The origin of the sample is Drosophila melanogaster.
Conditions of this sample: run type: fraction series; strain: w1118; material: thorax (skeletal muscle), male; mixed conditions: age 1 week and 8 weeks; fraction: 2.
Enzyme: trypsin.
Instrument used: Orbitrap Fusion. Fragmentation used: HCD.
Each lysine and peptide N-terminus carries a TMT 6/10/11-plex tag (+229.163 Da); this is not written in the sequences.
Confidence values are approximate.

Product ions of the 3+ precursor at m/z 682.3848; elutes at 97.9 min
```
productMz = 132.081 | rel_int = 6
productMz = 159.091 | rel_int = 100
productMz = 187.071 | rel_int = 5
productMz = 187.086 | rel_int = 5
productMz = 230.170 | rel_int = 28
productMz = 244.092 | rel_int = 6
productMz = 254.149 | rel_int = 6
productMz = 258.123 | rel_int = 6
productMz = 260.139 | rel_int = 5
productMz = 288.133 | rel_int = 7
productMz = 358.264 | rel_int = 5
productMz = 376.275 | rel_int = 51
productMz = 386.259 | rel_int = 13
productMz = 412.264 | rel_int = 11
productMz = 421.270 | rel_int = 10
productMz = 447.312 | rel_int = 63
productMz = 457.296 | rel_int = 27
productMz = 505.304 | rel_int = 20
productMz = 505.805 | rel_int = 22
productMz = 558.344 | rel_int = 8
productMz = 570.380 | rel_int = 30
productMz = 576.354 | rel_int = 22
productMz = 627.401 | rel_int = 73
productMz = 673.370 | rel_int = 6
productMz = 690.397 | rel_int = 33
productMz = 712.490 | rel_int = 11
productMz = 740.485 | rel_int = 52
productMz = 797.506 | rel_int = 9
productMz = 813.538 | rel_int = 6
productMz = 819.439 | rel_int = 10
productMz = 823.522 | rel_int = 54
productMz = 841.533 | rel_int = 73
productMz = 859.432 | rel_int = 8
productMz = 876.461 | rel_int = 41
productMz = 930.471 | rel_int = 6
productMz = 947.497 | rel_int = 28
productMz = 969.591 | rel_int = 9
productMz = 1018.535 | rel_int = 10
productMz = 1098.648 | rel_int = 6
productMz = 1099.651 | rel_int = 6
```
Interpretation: GVALGLTWAAGENEAK, very high, 99%
Chemical formula: C86[13C]8H151N21[15N]2O27 | Calculated mass: 2044.1359 Da | Precursor mass error: -1.6 ppm | Protein: LD30995p (Dmel\CG10098, Q9VI64) | Residues: 85-100 | Species: Drosophila melanogaster
Peak labels:
159.091 → imm(W)
627.401 → b5
841.533 → b7
447.312 → y2
823.522 → b7-H2O
740.485 → b6
376.275 → y1
876.461 → y6
690.397 → y4
570.380 → b4
230.170 → intact tag
947.497 → y7
457.296 → b3
576.354 → y3
386.259 → b2
712.490 → a6
1018.535 → y8
819.439 → y5
558.344 → y3-H2O
859.432 → y6-NH3
288.133 → TW internal
1099.651 → b9 isotope
813.538 → a7
673.370 → y4-NH3
258.123 → WA internal
244.092 → EN internal
1098.648 → b9
930.471 → y7-NH3
358.264 → a2
260.139 → TW-CO internal
187.071 → GE internal